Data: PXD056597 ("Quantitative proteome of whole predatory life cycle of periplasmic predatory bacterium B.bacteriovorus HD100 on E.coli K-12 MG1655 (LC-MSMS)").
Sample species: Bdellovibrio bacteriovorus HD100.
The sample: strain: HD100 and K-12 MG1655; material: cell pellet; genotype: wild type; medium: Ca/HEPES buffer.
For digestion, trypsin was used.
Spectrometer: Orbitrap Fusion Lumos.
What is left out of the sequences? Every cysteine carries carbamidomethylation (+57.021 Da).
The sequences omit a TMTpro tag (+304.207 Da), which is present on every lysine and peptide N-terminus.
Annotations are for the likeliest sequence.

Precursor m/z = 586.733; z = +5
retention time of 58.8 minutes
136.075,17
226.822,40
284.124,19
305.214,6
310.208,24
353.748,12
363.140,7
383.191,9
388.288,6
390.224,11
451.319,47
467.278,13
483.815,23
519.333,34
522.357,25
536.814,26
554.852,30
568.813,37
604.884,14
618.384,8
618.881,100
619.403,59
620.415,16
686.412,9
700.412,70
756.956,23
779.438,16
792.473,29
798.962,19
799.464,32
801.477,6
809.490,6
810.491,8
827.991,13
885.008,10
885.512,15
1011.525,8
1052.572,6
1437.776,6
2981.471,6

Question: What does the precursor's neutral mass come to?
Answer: Neutral mass = 5 × (m/z − 1.00728) = 2928.629 Da.

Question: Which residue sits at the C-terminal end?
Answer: Lysine (K).

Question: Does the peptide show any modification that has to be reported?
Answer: No, none to report.

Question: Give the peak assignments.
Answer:
* 451.319 = y1
* 522.357 = y2
* 310.208 = y3++
* 779.438 = y4
* 390.224 = y4++
* 483.815 = b3++
* 519.333 = b4++
* 554.852 = b5++
* 618.881 = b6++
* 700.412 = b7++
* 756.956 = b8++
* 792.473 = b9++
* 827.991 = b10++
* 885.008 = b11++
* 284.124 = internal-PGE
* 383.191 = internal-PGEV
* 136.075 = immonium Y
* 305.214 = whole tag
* 885.512 = b11++ isotope

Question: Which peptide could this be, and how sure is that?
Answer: KTQAAQYIAANPGEVCPAK (firm)